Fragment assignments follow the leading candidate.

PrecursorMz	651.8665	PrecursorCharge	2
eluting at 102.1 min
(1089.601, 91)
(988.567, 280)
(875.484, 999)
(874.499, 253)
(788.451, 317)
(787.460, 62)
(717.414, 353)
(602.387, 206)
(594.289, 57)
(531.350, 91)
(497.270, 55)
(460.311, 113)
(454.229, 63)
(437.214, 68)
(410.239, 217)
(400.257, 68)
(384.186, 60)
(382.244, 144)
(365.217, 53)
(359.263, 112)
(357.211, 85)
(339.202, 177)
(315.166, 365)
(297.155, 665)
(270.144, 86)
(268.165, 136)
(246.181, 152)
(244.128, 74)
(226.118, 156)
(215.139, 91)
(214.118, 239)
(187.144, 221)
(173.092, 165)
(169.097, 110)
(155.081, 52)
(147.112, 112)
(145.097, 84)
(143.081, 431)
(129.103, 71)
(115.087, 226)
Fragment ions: 875.484 y_9; 297.155 b_4-H2O; 143.081 b_2; 315.166 b_4; 717.414 y_7; 788.451 y_8; 988.567 y_10; 214.118 b_3; 115.087 a_2; 187.144 int TI-CO; 410.239 b_5-H2O; 602.387 y_6; 173.092 int AT; 226.118 int AAT-H2O; 246.181 y_2; 460.311 y_4; 359.263 y_3; 147.112 y_1; 215.139 int TI; 531.350 y_5; 357.211 int AATI; 145.097 int AT-CO; 244.128 int AAT; 129.103 y_1-H2O; 497.270 b_6-H2O; 155.081 int AT-H2O
Leading candidate: AAATISAN(+0.98)AATIVK
Confidence in the match: very strong
Modified residues: deamidation on N8
Chemical formula: C56H99N15O20
Precursor mass error: -0.5 ppm
Matched intensity: 81%
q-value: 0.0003
Precursor neutral mass: 1301.718 Da
Residues the ladder does not order: none

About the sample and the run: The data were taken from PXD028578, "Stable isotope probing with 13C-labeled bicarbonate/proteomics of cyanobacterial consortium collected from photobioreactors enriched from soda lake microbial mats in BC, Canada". Experimental condition: organism: cyanobacterial consortium (Candidatus Phormidium alkaliphilum with heterotrophic bacteria); material: cell pellet; treatment: 13C-bicarbonate (2% 13C); setting: stirred photobioreactor, 16:8 h light:dark. Proteolytic enzyme: trypsin. The measurements used Q Exactive as the mass spectrometer and HCD for fragmentation.